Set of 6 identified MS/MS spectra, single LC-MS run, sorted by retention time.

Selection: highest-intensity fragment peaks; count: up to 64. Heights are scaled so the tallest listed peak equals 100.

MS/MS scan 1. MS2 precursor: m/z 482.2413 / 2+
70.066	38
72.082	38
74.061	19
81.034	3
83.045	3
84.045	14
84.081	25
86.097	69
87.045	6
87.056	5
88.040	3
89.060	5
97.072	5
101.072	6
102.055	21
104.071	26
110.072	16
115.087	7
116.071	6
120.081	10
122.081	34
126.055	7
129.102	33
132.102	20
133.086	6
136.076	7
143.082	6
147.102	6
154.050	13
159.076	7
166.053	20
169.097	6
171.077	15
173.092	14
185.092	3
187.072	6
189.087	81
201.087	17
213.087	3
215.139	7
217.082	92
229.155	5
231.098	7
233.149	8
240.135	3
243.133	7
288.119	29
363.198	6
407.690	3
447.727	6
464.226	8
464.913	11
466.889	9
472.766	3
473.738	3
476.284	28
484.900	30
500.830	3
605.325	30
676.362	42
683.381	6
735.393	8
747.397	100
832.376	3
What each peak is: 363.198 -> y3+, 476.284 -> y4+, 605.325 -> y5+, 676.362 -> y6+, 747.397 -> y7+, 217.082 -> b2+, 288.119 -> b3+, 102.055 -> y1-H2O+, 189.087 -> a2+, 115.087 -> internal AA-CO, 143.082 -> internal AA, 173.092 -> internal EA-CO, 201.087 -> internal EA, 215.139 -> internal EL-CO, 243.133 -> internal EL, 74.061 -> imm T, 84.045 -> imm E-H2O, 86.097 -> imm L/I
Call: SEAAELRST
Estimated confidence: confident, 99%

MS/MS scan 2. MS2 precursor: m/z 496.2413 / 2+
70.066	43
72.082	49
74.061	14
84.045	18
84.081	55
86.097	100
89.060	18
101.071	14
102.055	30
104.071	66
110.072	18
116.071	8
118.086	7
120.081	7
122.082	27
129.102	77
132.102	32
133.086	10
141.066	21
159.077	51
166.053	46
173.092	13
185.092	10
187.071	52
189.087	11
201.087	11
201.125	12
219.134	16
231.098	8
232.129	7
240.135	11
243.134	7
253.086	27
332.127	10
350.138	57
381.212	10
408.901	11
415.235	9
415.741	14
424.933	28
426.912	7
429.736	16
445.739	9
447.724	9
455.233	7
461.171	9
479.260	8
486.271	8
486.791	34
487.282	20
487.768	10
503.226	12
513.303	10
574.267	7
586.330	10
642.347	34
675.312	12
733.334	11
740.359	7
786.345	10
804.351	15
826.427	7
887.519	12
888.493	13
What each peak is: 166.053 -> y1+, 253.086 -> y2+, 350.138 -> y3+, 513.303 -> b5+, 642.347 -> b6+, 826.427 -> b8+, 189.087 -> y2-CH4SO+, 332.127 -> y3-H2O+, 461.171 -> y4-H2O+, 240.135 -> b2-H2O+, 70.066 -> imm P, 84.045 -> imm E-H2O, 84.081 -> imm K-NH3, 86.097 -> imm L/I, 102.055 -> imm E
Call: KEAALEPSM[+15.9949]
Estimated confidence: confident, 99%

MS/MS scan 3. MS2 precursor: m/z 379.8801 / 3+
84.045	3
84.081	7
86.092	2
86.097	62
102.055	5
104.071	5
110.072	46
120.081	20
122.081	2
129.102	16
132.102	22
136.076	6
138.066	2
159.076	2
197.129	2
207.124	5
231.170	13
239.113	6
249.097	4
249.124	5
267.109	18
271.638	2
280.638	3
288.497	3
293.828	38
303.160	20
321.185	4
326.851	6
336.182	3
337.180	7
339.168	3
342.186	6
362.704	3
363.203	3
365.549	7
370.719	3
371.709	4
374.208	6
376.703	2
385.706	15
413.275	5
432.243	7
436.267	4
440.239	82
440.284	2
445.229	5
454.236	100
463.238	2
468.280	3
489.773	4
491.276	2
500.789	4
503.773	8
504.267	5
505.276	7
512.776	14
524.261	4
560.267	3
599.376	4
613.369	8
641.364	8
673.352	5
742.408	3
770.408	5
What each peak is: 132.102 -> y1+, 231.170 -> y2+, 436.267 -> y7++, 500.789 -> y8++, 267.109 -> b2+, 560.267 -> b4+, 280.638 -> b4++, 673.352 -> b5+, 337.180 -> b5++, 770.408 -> b6+, 385.706 -> b6++, 454.236 -> b7++, 503.773 -> b8++, 249.097 -> b2-H2O+, 376.703 -> b6-H2O++, 445.229 -> b7-H2O++, 239.113 -> a2+, 742.408 -> a6+, 374.208 -> precursor-NH3+++, 84.045 -> imm E-H2O, 86.097 -> imm L/I, 102.055 -> imm E, 110.072 -> imm H
Call: HEHRLPHVL
Estimated confidence: confident, 99%

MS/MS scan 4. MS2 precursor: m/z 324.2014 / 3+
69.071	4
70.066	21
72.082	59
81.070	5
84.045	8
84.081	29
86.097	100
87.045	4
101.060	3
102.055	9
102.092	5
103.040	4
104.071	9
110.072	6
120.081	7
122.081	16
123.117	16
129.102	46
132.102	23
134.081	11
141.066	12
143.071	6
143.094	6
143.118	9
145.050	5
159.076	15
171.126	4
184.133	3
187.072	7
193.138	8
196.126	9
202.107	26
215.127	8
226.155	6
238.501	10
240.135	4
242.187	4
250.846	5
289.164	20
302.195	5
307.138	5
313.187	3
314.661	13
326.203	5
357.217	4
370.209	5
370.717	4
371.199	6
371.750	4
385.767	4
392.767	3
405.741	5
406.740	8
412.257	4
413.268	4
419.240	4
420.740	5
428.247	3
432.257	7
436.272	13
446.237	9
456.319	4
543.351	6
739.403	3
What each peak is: 132.102 -> y1+, 456.319 -> y4+, 543.351 -> y5+, 392.767 -> y7++, 187.072 -> b2+, 428.247 -> b4+, 370.717 -> b7++, 159.076 -> a2+, 313.187 -> internal KSP, 412.257 -> internal SPKV, 70.066 -> imm P, 72.082 -> imm V, 84.045 -> imm E-H2O, 84.081 -> imm K-NH3, 86.097 -> imm L/I, 102.055 -> imm E
Call: GELKSPKVL
Estimated confidence: confident, 98%

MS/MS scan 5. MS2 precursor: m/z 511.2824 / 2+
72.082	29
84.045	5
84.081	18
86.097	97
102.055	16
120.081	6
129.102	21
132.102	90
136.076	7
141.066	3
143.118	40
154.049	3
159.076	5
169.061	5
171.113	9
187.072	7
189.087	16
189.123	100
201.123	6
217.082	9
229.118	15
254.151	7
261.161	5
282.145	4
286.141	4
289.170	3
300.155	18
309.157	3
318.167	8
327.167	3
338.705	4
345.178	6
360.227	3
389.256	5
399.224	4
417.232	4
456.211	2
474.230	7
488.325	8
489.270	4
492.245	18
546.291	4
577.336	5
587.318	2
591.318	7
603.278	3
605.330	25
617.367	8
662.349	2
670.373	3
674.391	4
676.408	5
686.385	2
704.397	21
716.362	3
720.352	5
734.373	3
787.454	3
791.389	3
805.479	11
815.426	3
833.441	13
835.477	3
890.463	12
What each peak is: 132.102 -> y1+, 189.123 -> y2+, 318.167 -> y3+, 417.232 -> y4+, 805.479 -> y7+, 217.082 -> b2+, 345.178 -> b3+, 492.245 -> b4+, 605.330 -> b5+, 704.397 -> b6+, 833.441 -> b7+, 890.463 -> b8+, 171.113 -> y2-H2O+, 300.155 -> y3-H2O+, 399.224 -> y4-H2O+, 327.167 -> b3-H2O+, 474.230 -> b4-H2O+, 587.318 -> b5-H2O+, 686.385 -> b6-H2O+, 815.426 -> b7-H2O+, 189.087 -> a2+, 577.336 -> a5+, 676.408 -> a6+, 159.076 -> internal EG-CO, 169.061 -> internal EG-H2O, 187.072 -> internal EG, 201.123 -> internal VE-CO, 229.118 -> internal VE, 261.161 -> internal FI, 286.141 -> internal VEG, 360.227 -> internal FIV, 389.256 -> internal KFI, 488.325 -> internal KFIV, 489.270 -> internal FIVE, 72.082 -> imm V, 84.045 -> imm E-H2O, 84.081 -> imm K-NH3, 86.097 -> imm L/I, 102.055 -> imm E, 120.081 -> imm F
Call: SEKFIVEGL
Estimated confidence: confident, 99%

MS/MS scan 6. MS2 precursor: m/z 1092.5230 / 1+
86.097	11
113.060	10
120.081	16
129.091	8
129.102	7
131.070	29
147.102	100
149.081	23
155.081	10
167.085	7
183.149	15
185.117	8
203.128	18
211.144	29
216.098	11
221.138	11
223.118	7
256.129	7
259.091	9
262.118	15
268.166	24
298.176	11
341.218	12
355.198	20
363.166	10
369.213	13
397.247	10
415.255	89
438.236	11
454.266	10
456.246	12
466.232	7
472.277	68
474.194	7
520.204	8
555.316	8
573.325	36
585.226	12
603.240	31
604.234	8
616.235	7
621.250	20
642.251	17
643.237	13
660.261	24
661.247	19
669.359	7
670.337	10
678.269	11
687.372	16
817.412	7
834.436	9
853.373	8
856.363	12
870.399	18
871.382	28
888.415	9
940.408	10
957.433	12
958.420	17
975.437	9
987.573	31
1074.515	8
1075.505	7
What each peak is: 415.255 -> y4+, 472.277 -> y5+, 573.325 -> y6+, 687.372 -> y7+, 834.436 -> y8+, 259.091 -> b2+, 520.204 -> b4+, 621.250 -> b5+, 678.269 -> b6+, 888.415 -> b8+, 975.437 -> b9+, 397.247 -> y4-H2O+, 454.266 -> y5-H2O+, 555.316 -> y6-H2O+, 669.359 -> y7-H2O+, 670.337 -> y7-NH3+, 817.412 -> y8-NH3+, 603.240 -> b5-H2O+, 604.234 -> b5-NH3+, 660.261 -> b6-H2O+, 661.247 -> b6-NH3+, 870.399 -> b8-H2O+, 871.382 -> b8-NH3+, 957.433 -> b9-H2O+, 958.420 -> b9-NH3+, 1074.515 -> precursor-H2O+, 1075.505 -> precursor-NH3+, 155.081 -> internal GP, 183.149 -> internal PL-CO, 211.144 -> internal PL, 216.098 -> internal NT, 256.129 -> internal TGP, 262.118 -> internal FN, 268.166 -> internal GPL, 298.176 -> internal PLS, 355.198 -> internal GPLS, 363.166 -> internal FNT, 369.213 -> internal TGPL, 86.097 -> imm L/I, 120.081 -> imm F
Call: EEFNTGPLSV
Estimated confidence: confident, 99%

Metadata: The origin of the sample is Homo sapiens. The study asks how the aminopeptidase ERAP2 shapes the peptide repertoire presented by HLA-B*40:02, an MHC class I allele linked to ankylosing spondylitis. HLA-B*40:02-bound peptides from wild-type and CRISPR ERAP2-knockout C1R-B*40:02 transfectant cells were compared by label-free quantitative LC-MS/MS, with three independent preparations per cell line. HLA class I peptides immunopurified from 1x10^9 cells with W6/32 antibody, eluted with 1% TFA, 5 kDa filtered; Reprosil C18-Aqua capillary column, 180 min 7-40% acetonitrile gradient, Q Exactive Plus data-dependent MS/MS. Conditions of this sample: strain: HMy2.C1R transfected with HLA-B*40:02; material: B lymphoblastoid cells; extract: HLA class I-bound peptides (W6/32 immunoaffinity, acid elution). Undigested sample; no protease applied. Fragment ions were generated by HCD.